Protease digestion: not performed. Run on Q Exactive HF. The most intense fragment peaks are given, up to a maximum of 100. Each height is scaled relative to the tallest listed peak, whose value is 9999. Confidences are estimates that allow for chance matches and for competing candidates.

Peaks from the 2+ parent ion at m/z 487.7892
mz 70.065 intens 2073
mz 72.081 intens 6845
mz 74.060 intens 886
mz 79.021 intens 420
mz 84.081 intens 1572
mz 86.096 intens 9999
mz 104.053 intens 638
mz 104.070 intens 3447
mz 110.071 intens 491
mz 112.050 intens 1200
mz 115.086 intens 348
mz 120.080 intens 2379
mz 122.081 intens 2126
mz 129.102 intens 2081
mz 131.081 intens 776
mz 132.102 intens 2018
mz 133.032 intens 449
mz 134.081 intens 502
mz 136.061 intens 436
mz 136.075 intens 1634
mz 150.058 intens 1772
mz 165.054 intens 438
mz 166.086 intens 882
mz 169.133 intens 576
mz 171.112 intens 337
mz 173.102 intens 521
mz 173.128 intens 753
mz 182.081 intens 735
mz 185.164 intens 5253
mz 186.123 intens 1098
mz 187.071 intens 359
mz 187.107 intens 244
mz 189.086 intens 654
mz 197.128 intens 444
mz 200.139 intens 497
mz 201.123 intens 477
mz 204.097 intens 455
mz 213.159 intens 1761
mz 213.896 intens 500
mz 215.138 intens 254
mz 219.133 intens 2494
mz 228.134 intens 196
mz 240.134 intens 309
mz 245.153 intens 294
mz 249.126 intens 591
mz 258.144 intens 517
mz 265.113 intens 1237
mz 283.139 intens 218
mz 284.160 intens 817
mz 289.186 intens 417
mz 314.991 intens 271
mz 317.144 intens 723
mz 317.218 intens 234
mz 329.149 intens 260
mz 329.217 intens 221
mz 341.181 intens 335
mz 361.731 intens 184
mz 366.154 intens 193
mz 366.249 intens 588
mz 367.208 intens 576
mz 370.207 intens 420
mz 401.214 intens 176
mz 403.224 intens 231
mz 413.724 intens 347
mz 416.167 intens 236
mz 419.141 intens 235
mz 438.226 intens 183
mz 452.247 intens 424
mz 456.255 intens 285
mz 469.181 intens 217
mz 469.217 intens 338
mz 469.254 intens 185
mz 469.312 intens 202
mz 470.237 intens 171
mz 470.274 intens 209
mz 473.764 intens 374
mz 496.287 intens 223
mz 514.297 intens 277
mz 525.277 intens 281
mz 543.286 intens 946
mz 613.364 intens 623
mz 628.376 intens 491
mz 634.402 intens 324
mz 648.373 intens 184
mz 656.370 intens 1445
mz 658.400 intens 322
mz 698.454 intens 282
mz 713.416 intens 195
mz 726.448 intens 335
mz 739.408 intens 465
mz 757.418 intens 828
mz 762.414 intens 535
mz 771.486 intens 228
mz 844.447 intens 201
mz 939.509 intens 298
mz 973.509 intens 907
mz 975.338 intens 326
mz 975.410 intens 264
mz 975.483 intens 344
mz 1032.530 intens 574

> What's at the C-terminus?
Methionine, i.e. M.

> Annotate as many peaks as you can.
imm(V) (72.081) | imm(T) (74.060) | imm(K-NH3) (84.081) | imm(L/I) (86.096) | imm(M) (104.053) | y1 (150.058) | a2 (185.164) | b2 (213.159) | y2 (249.126) | internal NGKT (401.214) | b6 (613.364) | y6 (648.373) | a7 (698.454) | b7 (726.448) | y7 (762.414)

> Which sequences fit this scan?
- VLNGKTIVM | 0.95

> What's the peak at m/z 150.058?
The ion y1 accounts for m/z 150.058: the last residue (M), charge 1+.

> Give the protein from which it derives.
Dynactin subunit 5 (DCTN5, Q9BTE1, Homo sapiens), residues 35 to 43.